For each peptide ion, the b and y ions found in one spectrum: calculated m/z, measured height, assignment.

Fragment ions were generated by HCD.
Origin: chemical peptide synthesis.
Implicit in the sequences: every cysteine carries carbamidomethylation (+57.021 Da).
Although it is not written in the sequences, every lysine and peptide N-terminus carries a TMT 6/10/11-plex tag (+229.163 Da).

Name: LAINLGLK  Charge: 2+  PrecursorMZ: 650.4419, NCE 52
343.254   999 = b1 / 376.276   340 = y1 / 414.291   839 = b2 / 489.360   70 = y2 / 527.375   180 = b3
546.381   140 = y3 / 641.418   200 = b4 / 659.465   50 = y4 / 754.502   20 = b5 / 773.508   30 = y5
811.524   30 = b6

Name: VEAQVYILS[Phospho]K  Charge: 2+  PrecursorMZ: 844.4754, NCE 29
329.239   400 = b1 / 376.276   999 = y1 / 458.281   470 = b2 / 529.318   330 = b3 / 543.274   50 = y2
657.377   649 = b4 / 756.445   649 = b5 / 919.509   440 = b6 / 1031.574   60 = y6 / 1032.593   360 = b7
1145.677   150 = b8 / 1359.712   70 = y9

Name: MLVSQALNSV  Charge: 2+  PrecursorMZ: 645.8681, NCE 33
118.086   30 = y1 / 205.118   210 = y2 / 319.161   90 = y3 / 361.211   60 = b1 / 432.245   20 = y4
474.295   200 = b2 / 573.363   440 = b3 / 660.395   160 = b4 / 788.454   430 = b5 / 859.491   999 = b6
972.575   380 = b7 / 1086.618   90 = b8

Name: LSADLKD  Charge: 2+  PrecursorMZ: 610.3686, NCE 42
343.254   460 = b1 / 430.286   280 = b2 / 491.303   310 = y2 / 501.323   110 = b3 / 543.850   120 = b6++
604.387   569 = y3 / 616.350   999 = b4 / 719.414   120 = y4 / 729.434   230 = b5 / 790.451   90 = y5
877.483   350 = y6